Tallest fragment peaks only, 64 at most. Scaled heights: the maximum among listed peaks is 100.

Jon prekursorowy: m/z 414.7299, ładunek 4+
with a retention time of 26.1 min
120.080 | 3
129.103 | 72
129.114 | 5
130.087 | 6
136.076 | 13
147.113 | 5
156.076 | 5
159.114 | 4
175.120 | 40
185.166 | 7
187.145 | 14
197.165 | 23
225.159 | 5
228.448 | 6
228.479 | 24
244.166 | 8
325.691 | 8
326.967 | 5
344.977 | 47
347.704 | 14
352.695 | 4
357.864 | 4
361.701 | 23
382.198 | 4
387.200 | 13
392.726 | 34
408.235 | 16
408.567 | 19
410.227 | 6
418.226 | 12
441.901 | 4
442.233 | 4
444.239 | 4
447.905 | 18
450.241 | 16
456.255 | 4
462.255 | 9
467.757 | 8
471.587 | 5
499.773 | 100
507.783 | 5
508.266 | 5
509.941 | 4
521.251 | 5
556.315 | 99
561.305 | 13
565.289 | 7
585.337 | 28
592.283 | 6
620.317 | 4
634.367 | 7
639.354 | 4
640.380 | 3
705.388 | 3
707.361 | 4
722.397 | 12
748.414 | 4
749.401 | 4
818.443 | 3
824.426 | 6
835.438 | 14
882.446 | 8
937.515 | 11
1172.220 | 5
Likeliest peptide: TIRVDHVSNYRAPK (99%)
PTMs: none
Explained intensity: 31%
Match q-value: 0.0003
From protein: RNA-binding motif protein, X-linked 2 (RBMX2, Q9Y388)
Position in protein: 106-119
Taxon: Homo sapiens
Peaks accounted for: y(1)-H2O+ at 129.10, R immonium at 129.11, y(1)-NH3+ at 130.09, Y immonium at 136.08, y(1)+ at 147.11, a(2)+ at 187.15, y(2)+ at 244.17, b(6)-H2O++ at 352.70, y(9)+++ at 357.86, b(6)++ at 361.70, p-H2O++++ at 410.23, y(7)++ at 418.23, b(11)+++ at 447.91, y(8)++ at 467.76, b(12)+++ at 471.59, int(RVDH) at 508.27, int(SNYR) at 521.25, b(5)+ at 585.34, y(5)+ at 634.37, b(6)+ at 722.40, y(6)+ at 748.41, y(7)+ at 835.44

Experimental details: The analysed material came from Homo sapiens. Sample details: strain: HEK-293T; material: nuclear extract; extract: mNeonGreen-Trap immunoprecipitation. Proteolytic enzyme: trypsin. Instrument and fragmentation method: Orbitrap Exploris 480, HCD.